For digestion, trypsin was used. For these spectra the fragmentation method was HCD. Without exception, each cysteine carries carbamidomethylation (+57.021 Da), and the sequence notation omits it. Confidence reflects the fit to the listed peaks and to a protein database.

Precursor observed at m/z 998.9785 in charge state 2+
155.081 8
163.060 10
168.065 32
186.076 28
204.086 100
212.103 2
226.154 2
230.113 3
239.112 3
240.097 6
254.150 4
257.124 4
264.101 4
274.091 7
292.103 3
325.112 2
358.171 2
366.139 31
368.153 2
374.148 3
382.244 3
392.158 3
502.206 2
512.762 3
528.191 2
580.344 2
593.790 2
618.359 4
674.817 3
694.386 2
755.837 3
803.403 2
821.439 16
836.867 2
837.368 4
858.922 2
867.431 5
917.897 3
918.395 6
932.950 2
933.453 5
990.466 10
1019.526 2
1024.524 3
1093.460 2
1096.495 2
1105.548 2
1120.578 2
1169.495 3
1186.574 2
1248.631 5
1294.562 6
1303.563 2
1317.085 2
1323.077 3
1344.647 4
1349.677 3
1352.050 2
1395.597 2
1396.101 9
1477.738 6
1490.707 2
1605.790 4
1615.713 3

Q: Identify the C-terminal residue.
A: The residue is asparagine (N).

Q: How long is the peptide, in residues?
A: Number of residues: 21.

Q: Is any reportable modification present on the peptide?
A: No modification to report.

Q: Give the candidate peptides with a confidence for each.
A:
- GPVKPTGGPGGGGTQTQQQMN | 0.99

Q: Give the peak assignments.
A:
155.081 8 b2+
163.060 10 n/a
168.065 32 n/a
186.076 28 n/a
204.086 100 n/a
212.103 2 n/a
226.154 2 a3+
230.113 3 n/a
239.112 3 n/a
240.097 6 n/a
254.150 4 b3+
257.124 4 n/a
264.101 4 y2+
274.091 7 n/a
292.103 3 n/a
325.112 2 n/a
358.171 2 n/a
366.139 31 n/a
368.153 2 n/a
374.148 3 y3-H2O+
382.244 3 b4+
392.158 3 y3+
502.206 2 y4-H2O+
512.762 3 n/a
528.191 2 n/a
580.344 2 b6+
593.790 2 n/a
618.359 4 n/a
674.817 3 n/a
694.386 2 b8+
755.837 3 n/a
803.403 2 b18++
821.439 16 n/a
836.867 2 n/a
837.368 4 n/a
858.922 2 b19-NH3++
867.431 5 b19++
917.897 3 n/a
918.395 6 n/a
932.950 2 b20++
933.453 5 n/a
990.466 10 prec-NH3++
1019.526 2 b13+
1024.524 3 n/a
1093.460 2 n/a
1096.495 2 n/a
1105.548 2 n/a
1120.578 2 b14+
1169.495 3 n/a
1186.574 2 n/a
1248.631 5 b15+
1294.562 6 n/a
1303.563 2 y13+
1317.085 2 n/a
1323.077 3 n/a
1344.647 4 n/a
1349.677 3 b16+
1352.050 2 n/a
1395.597 2 n/a
1396.101 9 n/a
1477.738 6 b17+
1490.707 2 n/a
1605.790 4 b18+
1615.713 3 y17+

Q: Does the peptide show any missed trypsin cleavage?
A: Zero.

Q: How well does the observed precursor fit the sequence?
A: theoretical_mz=998.9789; error=-0.4 ppm.

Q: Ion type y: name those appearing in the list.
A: y2, y3, y13 and y17.